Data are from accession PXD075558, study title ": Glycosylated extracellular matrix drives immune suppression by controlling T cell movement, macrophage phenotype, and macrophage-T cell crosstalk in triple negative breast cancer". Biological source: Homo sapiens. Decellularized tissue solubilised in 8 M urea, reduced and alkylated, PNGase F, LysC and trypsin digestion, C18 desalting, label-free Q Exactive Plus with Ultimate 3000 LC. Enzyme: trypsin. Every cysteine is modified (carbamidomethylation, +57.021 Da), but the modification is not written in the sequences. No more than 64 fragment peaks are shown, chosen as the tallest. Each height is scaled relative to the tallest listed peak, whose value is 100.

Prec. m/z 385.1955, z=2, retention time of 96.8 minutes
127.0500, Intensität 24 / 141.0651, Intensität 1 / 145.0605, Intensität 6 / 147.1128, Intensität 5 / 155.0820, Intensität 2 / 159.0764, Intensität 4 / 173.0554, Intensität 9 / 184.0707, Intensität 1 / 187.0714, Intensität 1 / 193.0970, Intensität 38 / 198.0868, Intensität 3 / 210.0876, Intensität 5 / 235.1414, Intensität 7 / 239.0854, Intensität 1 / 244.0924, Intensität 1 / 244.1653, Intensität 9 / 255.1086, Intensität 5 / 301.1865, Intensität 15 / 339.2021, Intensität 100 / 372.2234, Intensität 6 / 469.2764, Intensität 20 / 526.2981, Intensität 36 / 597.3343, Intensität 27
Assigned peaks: 147.1128 y1, 244.1653 y2, 301.1865 y3, 372.2234 y4, 469.2764 y5, 235.1414 y5^2, 526.2981 y6, 597.3343 y7, 173.0554 b2, 244.0924 b3, 145.0605 a2, 155.0820 internal GP, 159.0764 internal DA-CO, 187.0714 internal DA
Rank 1: GDAGPAGPK
Match probability: 99%
PTMs: none | Share of listed intensity explained: 46% | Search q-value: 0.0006 | Source protein: Collagen alpha-1(I) chain (COL1A1, P02452) | Protein's organism: Homo sapiens | Neutral mass: 768.376 Da